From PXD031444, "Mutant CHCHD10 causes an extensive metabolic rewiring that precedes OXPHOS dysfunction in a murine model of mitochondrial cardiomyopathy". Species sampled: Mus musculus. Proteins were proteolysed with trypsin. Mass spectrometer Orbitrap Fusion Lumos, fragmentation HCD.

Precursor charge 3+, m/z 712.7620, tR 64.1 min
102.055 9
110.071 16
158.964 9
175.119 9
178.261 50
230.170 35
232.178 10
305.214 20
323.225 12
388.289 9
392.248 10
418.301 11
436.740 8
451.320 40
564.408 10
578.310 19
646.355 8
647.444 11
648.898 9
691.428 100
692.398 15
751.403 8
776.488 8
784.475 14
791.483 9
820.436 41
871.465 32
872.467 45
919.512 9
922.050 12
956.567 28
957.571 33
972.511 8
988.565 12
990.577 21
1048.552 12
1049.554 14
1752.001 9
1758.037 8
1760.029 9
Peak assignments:
102.055: imm. E
305.214: whole tag
392.248: b1
451.320: y1
564.408: y2
647.444: y3-64
648.898: b6^2
691.428: precursor-64^3
751.403: b4
776.488: y4-64
Suggested sequence: (tmtpro)-SVEMLK(tmtpro)EM(ox)IK(tmtpro) (very likely, 90%)
Modifications: a TMTpro tag on the N-terminus, a TMTpro tag on K6, oxidation on M8 and a TMTpro tag on K10 | Formula: C76[13C]21H169N15[15N]6O26S2 | Monoisotopic mass: 2135.2516 Da | Explained intensity: 30% | Protein match: Pyruvate kinase PKM (Pkm, P52480) | Position in protein: 57-66 | Neutral mass: 2135.264 Da | Residues the ladder does not order: V2-M4, L5-K6, E7-M8